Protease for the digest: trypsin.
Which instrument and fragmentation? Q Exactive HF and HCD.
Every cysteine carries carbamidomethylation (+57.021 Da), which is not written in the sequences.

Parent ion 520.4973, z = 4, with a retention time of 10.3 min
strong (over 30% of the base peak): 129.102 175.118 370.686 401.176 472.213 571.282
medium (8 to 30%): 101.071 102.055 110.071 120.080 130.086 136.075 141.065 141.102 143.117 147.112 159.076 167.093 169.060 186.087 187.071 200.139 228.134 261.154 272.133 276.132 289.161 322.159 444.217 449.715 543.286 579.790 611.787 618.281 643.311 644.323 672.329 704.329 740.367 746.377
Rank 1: RDEAVTGQSEM[Oxidation]LKAEENR [confident]
Modified residues: oxidation on M11
Elemental formula: C82H139N27O34S
Calculated monoisotopic mass: 2077.9698 Da
Share of listed intensity explained: 44%
Cleavages seen: 10 of 17
Neutral mass: 2077.960 Da
Order not fixed by the main ion series: R1-D2, G7-Q8, S9-L12, A14-E16
Marked peaks:
472.213  b4
571.282  b5
401.176  b3
175.118  y1
618.281  y5
543.286  a5
101.071  imm Q
289.161  y2
746.377  y6
672.329  b6
102.055  imm E
611.787  y10²⁺
444.217  a4
704.329  y12²⁺
272.133  b2
579.790  y10-CH4SO²⁺